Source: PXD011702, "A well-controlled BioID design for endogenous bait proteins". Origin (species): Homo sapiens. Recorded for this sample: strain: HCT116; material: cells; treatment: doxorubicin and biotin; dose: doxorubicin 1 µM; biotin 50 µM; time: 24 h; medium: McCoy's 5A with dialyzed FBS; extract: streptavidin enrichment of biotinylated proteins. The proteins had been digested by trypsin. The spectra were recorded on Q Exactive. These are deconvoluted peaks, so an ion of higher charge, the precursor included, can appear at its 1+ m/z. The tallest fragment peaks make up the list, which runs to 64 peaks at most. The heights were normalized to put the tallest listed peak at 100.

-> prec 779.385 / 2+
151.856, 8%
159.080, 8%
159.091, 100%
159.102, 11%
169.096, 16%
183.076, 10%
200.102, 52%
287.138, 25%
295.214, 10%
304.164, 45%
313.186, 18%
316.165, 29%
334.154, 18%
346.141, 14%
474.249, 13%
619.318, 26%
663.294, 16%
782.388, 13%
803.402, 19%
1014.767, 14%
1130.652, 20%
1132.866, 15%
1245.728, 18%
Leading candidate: VDFTEALYPAFWV (0.90)
Modifications: none
Monoisotopic mass: 1556.7551 Da
Backbone bonds with an ion: 4 of 12
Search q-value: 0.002
Source protein: E3 ubiquitin/ISG15 ligase TRIM25 (TRIM25, Q14258)
Residues: 605-617
Organism: Homo sapiens
Neutral mass: 1556.755 Da
Fragment annotation:
304.164,y(2) +WV
619.318,y(5) +PAF
782.388,y(6) +Y
663.294,b(6)
316.165,internal PAF
159.091,immonium W